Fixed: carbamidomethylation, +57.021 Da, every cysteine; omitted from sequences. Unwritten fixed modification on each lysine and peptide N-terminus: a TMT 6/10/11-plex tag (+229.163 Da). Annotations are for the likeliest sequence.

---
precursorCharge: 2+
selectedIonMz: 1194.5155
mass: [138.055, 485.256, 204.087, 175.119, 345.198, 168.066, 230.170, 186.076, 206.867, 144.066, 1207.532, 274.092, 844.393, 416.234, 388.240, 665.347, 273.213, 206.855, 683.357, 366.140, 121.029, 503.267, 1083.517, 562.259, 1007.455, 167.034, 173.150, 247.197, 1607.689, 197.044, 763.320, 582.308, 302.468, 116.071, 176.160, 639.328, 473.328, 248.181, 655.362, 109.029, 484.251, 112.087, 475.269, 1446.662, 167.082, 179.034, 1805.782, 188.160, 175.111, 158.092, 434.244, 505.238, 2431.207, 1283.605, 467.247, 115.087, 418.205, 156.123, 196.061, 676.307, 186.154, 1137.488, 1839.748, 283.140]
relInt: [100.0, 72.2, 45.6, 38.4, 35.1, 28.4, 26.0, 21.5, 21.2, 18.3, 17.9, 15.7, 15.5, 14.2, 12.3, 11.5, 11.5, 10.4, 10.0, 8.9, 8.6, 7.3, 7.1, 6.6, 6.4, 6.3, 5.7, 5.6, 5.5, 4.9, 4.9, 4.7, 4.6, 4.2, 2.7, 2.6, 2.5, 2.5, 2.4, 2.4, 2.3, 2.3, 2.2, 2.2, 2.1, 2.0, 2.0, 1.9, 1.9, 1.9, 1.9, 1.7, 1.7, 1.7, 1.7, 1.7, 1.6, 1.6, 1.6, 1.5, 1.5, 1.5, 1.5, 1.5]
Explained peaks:
  175.119 y1 +R
  418.205 y4 +GAD
  505.238 y5 +S
  562.259 y6 +G
  676.307 y7 +N
  844.393 y9 +PA
  1007.455 y10 +Y
  1207.532 y12 +AE
  1607.689 y16
  1805.782 y18 +PT
  345.198 b1 +D
  416.234 b2 +A
  158.092 y1-NH3
  485.256 b3-H3PO4
  582.308 b4-H3PO4
  683.357 b5-H3PO4
  763.320 b5-H2O
  1083.517 b9-H3PO4
  1283.605 b11-H3PO4
  1446.662 b12-H3PO4
  388.240 a2
  283.140 internal PAN
  112.087 immonium R-NH3
  230.170 cleaved tag
Possible peptides: {"DAS[Phospho]PTPSTDAEYPANGSGADR": 0.90, "DASPT[Phospho]PSTDAEYPANGSGADR": 0.05}
Modifications: phosphorylation on S3
Chemical formula: C92[13C]4H148N26[15N]O42P
Explained intensity: 43%
Cleavages seen: 12 of 20
Protein's organism: Homo sapiens
Order not fixed by the main ion series: P4-T5, P6-D9, A10-E11, P13-A14, G18-D20

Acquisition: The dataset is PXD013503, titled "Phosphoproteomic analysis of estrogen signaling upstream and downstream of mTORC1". Origin (species): Homo sapiens. Spectra from Q Exactive.